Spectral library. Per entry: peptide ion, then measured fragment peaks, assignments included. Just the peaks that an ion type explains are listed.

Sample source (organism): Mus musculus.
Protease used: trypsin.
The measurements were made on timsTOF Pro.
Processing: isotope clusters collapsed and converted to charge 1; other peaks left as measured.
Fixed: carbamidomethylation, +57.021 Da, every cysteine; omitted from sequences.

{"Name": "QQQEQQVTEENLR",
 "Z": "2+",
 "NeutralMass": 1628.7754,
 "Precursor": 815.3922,
 "mzs": [240.093,368.155,386.162,402.242,474.176,497.190,513.281,514.226,531.288,614.798,625.253,660.321,678.834,761.374,860.439,988.509,1081.508,1116.568,1245.594,1373.652],
 "intensities": [7.7,25.0,10.0,5.1,5.1,23.3,10.7,5.7,27.6,5.2,11.0,6.2,13.8,100.0,33.0,62.6,8.4,20.9,16.1,10.0],
 "annotation": ["b2-NH3","b3-NH3","int. QQE","y3","int. TEEN","b4-NH3","y4-H2O","b4","y4","y10-NH3++","b5-NH3","y5","y11-NH3++","y6","y7","y8","b9-H2O","y9","y10","y11"]}
Probability correct: 0.99